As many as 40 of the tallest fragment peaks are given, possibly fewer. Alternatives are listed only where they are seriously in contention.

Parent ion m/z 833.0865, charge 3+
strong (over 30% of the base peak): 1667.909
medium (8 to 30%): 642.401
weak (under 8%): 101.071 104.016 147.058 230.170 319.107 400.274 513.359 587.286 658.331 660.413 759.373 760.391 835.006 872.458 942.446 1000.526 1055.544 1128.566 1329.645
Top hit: C(pam)SGPLGIEGGIISNQQITASSTHR 0.90
PTMs: propionamide on C1; Molecular formula: C103H173N33O37S; Calculated monoisotopic mass: 2496.2391 Da; Precursor mass error: -0.6 ppm; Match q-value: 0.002; Protein: EGF-like repeat and discoidin I-like domain-containing protein 3 (Edil3, O35474); Position in protein: 158-181; Taxon: Mus musculus; Precursor neutral mass: 2496.238 Da
Interpreted peaks: imm. Q (101.07), a1 (147.06), b3 (319.11), y5 (587.29), y6 (658.33), y7 (759.37), y8 (872.46), b10 (942.45), y9 (1000.53), y10 (1128.57), y12 (1329.65)

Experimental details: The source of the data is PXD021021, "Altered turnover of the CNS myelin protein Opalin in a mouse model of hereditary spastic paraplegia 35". This one is from Mus musculus. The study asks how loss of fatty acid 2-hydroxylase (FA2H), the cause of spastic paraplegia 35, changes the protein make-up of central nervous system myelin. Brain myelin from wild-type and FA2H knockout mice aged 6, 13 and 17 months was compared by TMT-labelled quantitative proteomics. Protease used: trypsin. Measured on LTQ Orbitrap Velos. Fragment m/z values are singly charged equivalents where a charge could be assigned, and as recorded otherwise.